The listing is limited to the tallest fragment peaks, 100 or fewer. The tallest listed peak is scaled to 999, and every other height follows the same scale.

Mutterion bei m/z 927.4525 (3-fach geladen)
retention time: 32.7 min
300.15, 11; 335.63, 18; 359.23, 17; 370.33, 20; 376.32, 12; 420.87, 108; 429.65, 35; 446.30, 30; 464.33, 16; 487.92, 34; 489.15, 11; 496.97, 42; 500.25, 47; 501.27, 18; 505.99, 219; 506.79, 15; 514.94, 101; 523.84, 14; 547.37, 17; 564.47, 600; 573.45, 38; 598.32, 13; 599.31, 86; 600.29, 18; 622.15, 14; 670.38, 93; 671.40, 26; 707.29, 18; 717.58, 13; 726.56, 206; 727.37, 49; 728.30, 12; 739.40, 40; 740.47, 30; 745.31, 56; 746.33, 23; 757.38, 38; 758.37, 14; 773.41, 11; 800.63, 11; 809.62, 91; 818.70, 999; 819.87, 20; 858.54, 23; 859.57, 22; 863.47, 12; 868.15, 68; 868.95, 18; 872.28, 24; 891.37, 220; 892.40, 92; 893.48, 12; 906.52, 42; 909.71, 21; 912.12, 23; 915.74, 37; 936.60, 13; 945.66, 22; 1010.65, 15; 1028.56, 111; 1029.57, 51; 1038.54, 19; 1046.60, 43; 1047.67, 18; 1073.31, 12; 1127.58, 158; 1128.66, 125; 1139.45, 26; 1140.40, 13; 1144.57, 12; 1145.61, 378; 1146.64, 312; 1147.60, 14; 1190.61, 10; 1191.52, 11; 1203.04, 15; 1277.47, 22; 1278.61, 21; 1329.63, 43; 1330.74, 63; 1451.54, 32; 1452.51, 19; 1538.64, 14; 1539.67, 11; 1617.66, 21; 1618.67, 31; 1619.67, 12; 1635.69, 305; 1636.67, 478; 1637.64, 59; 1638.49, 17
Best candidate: (tmt)-AQAVASTSTVPSPSQTM(ox)PSC(cam)TSPSR, near certain, 99%
PTMs: a TMT 6/10/11-plex tag on the N-terminus, oxidation on M17 and carbamidomethylation on C20
Monoisotopic mass: 2779.3319 Da
Error: +1.3 ppm
Share of listed intensity explained: 61%
Cleavages seen: 11 of 24
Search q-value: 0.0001
Source protein: AN1-type zinc finger protein 2B (ZFAND2B, Q8WV99)
Location: 152-176
Measured neutral mass: 2779.336 Da
Order not fixed by the main ion series: A1-A3, S8-T9, P13-Q15, T16-M17, P18-R25
Identified fragments: y15++ (818.70), b10+ (1145.61), b10+ isotope (1146.64), y15+ (1635.69), y8+ (891.37), y13++ (726.56), b10-H2O+ (1127.58), b10-H2O+ isotope (1128.66), b9-H2O+ or b19-H2O++ (1028.56), b7-H2O++ (420.87), b9-H2O++ (514.94), b5+ (670.38), y8+ isotope (892.40), y15-H2O++ (809.62), b4+ (599.31), y16++ (868.15), b3+ (500.25), b9+ (1046.60), b12+ (1329.63), b6-H2O+ (739.40), b6+ (757.38), y13+ (1451.54), y15-NH3+ (1618.67), y10+ (1139.45), b5+ isotope (671.40), b7+ (858.54), y15-H2O+ (1617.66), y13+ isotope (1452.51), b9+ isotope (1047.67), b4+ isotope (600.29), b3+ isotope (501.27), b6+ isotope (758.37), y14+ (1538.64), y10+ isotope (1140.40), y15-NH3+ isotope (1619.67), y14+ isotope (1539.67)

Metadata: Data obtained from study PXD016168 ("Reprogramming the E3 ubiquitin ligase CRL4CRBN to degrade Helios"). The sample was obtained from Homo sapiens. Sample details: run type: fraction series; strain: Jurkat; material: cells; health: T-cell acute lymphoblastic leukemia cell line; time: 4 hours; tmt channels: vehicle (DMSO) x3, ALV1 1 µM, ALV2 1 µM; fraction: 3. The digesting enzyme was trypsin. Spectra from Orbitrap Fusion Lumos, fragmentation method CID. The fragment scans are low resolution (about ±0.5 m/z).